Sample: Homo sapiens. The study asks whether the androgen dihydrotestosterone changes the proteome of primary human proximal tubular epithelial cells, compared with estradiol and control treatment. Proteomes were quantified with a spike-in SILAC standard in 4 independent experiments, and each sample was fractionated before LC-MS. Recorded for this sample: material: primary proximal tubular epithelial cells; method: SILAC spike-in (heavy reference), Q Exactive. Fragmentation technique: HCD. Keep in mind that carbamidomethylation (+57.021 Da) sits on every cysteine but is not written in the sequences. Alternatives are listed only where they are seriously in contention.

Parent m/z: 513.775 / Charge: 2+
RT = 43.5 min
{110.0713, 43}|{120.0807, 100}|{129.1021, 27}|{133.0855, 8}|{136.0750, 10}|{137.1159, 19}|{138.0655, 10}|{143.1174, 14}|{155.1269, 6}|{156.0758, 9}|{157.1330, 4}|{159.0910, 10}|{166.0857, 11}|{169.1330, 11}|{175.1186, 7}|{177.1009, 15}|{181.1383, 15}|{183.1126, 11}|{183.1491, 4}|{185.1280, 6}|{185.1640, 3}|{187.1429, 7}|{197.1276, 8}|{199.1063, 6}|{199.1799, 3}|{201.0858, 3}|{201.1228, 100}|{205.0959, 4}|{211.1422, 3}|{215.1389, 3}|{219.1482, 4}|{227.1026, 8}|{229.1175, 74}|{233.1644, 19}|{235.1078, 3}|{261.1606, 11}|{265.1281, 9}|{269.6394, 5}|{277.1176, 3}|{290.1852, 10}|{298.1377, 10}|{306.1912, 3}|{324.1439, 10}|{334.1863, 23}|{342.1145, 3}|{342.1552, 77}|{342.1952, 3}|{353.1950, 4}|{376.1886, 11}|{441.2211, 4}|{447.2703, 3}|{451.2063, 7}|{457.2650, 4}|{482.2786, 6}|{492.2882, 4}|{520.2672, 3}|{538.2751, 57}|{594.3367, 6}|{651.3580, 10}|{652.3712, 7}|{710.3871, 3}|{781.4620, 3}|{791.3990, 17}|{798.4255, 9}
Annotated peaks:
205.0959	y1
342.1552	y2
441.2211	y3
538.2751	y4
269.6394	y4²⁺
651.3580	y5
798.4255	y6
229.1175	b2
376.1886	b3
324.1439	y2-H2O
520.2672	y4-H2O
201.1228	a2
169.1330	int. PV-CO
183.1491	int. LP-CO
197.1276	int. PV
211.1422	int. LP
233.1644	int. FL-CO
261.1606	int. FL
277.1176	int. EF
334.1863	int. PVH
447.2703	int. LPVH
110.0713	imm(H)
120.0807	imm(F)
159.0910	imm(W)
Possible sequences:
- VEFLPVHW, probability 99%
Mods: none
Observed mass: 1025.535 Da
Order taken from the database: V1-E2